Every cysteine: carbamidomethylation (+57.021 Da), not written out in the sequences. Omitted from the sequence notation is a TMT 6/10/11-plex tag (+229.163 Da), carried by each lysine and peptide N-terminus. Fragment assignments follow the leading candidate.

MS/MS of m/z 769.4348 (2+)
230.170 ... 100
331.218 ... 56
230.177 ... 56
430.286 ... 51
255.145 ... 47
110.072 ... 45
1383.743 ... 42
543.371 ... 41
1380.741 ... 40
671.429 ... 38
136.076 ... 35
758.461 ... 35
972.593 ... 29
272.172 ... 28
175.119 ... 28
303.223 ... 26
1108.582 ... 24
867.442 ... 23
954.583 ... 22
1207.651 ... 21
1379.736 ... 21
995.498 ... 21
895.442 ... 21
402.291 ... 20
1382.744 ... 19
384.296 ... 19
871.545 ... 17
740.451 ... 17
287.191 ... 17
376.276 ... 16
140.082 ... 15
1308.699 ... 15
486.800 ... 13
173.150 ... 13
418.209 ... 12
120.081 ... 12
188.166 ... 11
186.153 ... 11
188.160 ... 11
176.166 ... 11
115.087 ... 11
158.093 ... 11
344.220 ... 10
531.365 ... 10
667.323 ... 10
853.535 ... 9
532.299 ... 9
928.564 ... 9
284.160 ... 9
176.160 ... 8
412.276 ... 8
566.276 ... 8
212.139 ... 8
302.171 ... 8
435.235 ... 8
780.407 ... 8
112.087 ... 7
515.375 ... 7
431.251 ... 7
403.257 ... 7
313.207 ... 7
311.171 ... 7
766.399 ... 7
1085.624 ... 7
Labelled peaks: 175.119 (y(1)), 272.172 (y(2)), 435.235 (y(3)), 566.276 (y(4)), 667.323 (y(5)), 780.407 (y(6)), 867.442 (y(7)), 995.498 (y(8)), 1108.582 (y(9)), 1207.651 (y(10)), 331.218 (b(1)), 430.286 (b(2)), 543.371 (b(3)), 671.429 (b(4)), 758.461 (b(5)), 871.545 (b(6)), 972.593 (b(7)), 158.093 (y(1)-NH3), 255.145 (y(2)-NH3), 418.209 (y(3)-NH3), 412.276 (b(2)-H2O), 740.451 (b(5)-H2O), 853.535 (b(6)-H2O), 954.583 (b(7)-H2O), 1085.624 (b(8)-H2O), 303.223 (a(1)), 402.291 (a(2)), 515.375 (a(3)), 284.160 (int(SLT-H2O)), 302.171 (int(SLT)), 112.087 (Imm-R-NH3), 136.076 (Imm-Y), 230.170 (cleaved tag)
Leading candidate: TVIQSLTMYPR, confident
PTMs: only the fixed ones
Calculated monoisotopic mass: 1536.8537 Da
Precursor error: +0.9 ppm
Intensity explained: 61%
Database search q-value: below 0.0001
Protein's organism: Homo sapiens
Measured neutral mass: 1536.855 Da

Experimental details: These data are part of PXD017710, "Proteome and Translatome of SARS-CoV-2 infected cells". Organism: Homo sapiens. Experimental condition: run type: fraction series; material: cells; fraction: 7. Peptides were generated by digestion with trypsin. MS/MS on Q Exactive HF, fragmentation by HCD.